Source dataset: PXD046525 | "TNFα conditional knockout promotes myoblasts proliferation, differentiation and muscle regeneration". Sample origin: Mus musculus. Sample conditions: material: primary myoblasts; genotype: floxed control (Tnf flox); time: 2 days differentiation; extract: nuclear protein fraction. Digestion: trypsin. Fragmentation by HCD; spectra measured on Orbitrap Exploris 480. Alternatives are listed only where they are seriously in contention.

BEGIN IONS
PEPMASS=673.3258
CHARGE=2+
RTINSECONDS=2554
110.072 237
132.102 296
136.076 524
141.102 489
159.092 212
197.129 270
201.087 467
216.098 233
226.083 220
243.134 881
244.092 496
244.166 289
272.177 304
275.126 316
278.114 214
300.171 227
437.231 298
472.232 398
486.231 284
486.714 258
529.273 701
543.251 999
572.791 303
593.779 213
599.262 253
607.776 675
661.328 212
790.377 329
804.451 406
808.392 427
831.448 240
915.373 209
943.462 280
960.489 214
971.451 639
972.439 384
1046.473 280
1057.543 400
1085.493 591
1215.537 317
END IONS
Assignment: IWHHSFYNEL
Estimated confidence: 90%
Chemical formula: C65H84N16O16 | Monoisotopic mass: 1344.6251 Da | Precursor mass error: +8.9 ppm | Specificity: one end was not made by the enzyme | Order taken from the database: I1-W2, H4-S5
Matched peaks: {"110.072": "imm H", "132.102": "y1", "136.076": "imm Y", "159.092": "imm W", "216.098": "int NE-CO", "226.083": "int NE-H2O", "243.134": "y2-H2O", "244.092": "int NE", "272.177": "a2", "275.126": "int HH", "278.114": "int YN", "300.171": "b2", "437.231": "b3", "486.231": "b7^2", "543.251": "b8^2", "599.262": "b9-NH3^2", "607.776": "b9^2", "661.328": "b5", "790.377": "b6-H2O", "808.392": "b6", "943.462": "a7", "971.451": "b7", "1046.473": "y8", "1085.493": "b8", "1215.537": "y9-NH3"}